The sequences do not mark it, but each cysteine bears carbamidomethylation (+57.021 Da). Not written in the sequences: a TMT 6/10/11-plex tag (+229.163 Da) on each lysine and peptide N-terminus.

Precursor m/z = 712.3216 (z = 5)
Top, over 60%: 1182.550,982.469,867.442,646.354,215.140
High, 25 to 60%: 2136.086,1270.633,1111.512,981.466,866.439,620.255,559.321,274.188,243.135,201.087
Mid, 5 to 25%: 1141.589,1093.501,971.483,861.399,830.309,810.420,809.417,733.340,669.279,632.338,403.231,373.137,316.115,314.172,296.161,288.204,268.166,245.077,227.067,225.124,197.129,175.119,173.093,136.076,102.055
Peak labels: {"y1 +R": 175.119, "y2 +L": 288.204, "y3 +D": 403.231, "y6 +ASA": 632.338, "b7": 971.483, "b9 +VA": 1141.589, "b10 +E": 1270.633, "immonium E": 102.055}
Possible identities:
1. TAM(+15.99)STPHVAEPAENEQDEQDENGAEASADLR [60%]
Observed mass: 3556.572 Da

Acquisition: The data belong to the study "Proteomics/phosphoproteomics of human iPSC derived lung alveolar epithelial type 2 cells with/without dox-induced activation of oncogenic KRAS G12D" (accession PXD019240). Taxon: Homo sapiens. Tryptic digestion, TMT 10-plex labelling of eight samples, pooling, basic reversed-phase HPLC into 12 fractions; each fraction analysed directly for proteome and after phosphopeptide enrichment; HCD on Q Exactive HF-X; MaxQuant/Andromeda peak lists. Experimental condition: strain: iPSC line with NKX2-1 GFP and SFTPC tdTomato reporters; material: iPSC-derived alveolar epithelial type 2 cells; genotype: doxycycline-inducible KRAS G12D in AAVS1; extract: whole proteome; tmt mix: doxycycline vs vehicle. Protease: trypsin. Acquisition instrument: Q Exactive HF-X. Processing: isotope clusters collapsed and converted to charge 1; other peaks left as measured.